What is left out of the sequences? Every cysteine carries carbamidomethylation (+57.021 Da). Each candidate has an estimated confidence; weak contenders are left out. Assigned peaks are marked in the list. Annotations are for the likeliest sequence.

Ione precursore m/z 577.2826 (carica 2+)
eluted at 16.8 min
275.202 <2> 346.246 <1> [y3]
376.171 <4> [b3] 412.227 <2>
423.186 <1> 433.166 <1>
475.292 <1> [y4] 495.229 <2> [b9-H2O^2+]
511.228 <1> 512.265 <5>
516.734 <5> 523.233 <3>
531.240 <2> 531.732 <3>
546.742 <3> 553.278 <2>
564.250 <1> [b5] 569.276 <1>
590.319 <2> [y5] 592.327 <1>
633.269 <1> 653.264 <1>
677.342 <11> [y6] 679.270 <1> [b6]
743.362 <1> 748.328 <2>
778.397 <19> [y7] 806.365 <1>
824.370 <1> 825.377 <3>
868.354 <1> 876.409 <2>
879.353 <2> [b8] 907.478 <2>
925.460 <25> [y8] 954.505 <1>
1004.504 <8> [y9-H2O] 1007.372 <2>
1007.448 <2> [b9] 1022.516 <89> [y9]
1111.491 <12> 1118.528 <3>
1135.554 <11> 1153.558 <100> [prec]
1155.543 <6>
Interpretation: MPFTSDEAKK [99%]
Mods: none
Calculated mass: 1152.5485 Da
Intensity explained: 76%
Measured neutral mass: 1152.551 Da

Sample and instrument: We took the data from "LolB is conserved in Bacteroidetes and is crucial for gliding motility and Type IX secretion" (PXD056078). The sample originates from Flavobacterium johnsoniae. Proteins were digested with trypsin. The instrument in this experiment was timsTOF Pro.